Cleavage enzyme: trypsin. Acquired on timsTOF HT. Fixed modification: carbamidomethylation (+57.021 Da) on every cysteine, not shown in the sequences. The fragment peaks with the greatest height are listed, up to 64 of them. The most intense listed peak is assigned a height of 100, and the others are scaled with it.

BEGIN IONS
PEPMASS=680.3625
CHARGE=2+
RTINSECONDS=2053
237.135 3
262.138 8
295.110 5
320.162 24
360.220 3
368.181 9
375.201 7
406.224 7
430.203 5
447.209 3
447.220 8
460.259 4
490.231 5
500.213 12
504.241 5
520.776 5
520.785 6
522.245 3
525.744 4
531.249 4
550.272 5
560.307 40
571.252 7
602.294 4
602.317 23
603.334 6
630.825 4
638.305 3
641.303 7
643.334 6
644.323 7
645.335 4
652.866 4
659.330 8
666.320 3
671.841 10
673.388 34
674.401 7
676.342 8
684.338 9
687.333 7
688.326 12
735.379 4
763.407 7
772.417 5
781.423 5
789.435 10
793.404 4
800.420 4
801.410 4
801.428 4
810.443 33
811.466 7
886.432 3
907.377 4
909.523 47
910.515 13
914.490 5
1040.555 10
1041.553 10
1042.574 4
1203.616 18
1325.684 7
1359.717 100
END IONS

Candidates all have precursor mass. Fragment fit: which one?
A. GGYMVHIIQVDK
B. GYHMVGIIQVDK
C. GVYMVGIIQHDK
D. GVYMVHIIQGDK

D, that is, GVYMVHIIQGDK. The number of matched b and y ions is 1 for A, 1 for B, 9 for C and 15 for D.

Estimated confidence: very strong
Peaks accounted for: VH internal = 237.14; y2 = 262.14; YM internal = 295.11; b3 = 320.16; y4 = 447.22; y9++ = 520.79; b5 = 550.27; y5 = 560.31; y10++ = 602.32; y11-NH3++ = 643.33; precursor-NH3++ = 671.84; y6 = 673.39; b6 = 687.33; a7 = 772.42; b7 = 800.42; y7 = 810.44; y8 = 909.52; y9 = 1040.56; b9 = 1041.55; y10 = 1203.62; precursor = 1359.72